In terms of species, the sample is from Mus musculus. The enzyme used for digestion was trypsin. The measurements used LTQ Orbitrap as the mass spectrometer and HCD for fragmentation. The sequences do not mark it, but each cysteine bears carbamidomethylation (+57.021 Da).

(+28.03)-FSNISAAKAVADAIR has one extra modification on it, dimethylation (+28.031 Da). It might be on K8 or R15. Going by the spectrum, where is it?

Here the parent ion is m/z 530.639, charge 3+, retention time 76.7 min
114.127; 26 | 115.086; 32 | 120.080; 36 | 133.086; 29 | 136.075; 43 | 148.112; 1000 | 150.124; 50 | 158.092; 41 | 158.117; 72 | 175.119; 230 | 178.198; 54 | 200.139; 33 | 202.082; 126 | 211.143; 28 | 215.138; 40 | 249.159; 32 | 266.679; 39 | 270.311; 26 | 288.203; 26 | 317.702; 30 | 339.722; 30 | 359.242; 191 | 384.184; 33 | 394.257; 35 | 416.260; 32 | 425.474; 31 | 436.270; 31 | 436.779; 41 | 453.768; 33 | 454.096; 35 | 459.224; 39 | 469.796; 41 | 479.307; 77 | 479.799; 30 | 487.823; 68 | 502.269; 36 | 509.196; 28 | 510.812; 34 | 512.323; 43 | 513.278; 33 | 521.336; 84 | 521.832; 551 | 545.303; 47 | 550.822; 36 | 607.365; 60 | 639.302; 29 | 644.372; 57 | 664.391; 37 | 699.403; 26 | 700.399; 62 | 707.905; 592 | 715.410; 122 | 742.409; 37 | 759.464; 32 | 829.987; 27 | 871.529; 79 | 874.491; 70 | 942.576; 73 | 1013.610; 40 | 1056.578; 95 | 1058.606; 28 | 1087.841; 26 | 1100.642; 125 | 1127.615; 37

The assignment to K8 agrees with y1 at 175.119, y3 at 359.242 and y7 at 715.410, while the assignment to R15 does not. The answer is K8, corresponding to (+28.03)-FSNISAAK(+28.03)AVADAIR.

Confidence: 0.90
Assignments: F immonium 120.08, a1 148.11, y1-NH3 158.09, y1 175.12, SN internal 202.08, y2 288.20, y3 359.24, y8^2 436.27, y5 545.30, y11^2 550.82, y12^2 607.37, y6 644.37, y13^2 664.39, b14-H2O^2 699.40, y14^2 707.91, y7 715.41, y8 871.53, y9 942.58, y10 1013.61, y11 1100.64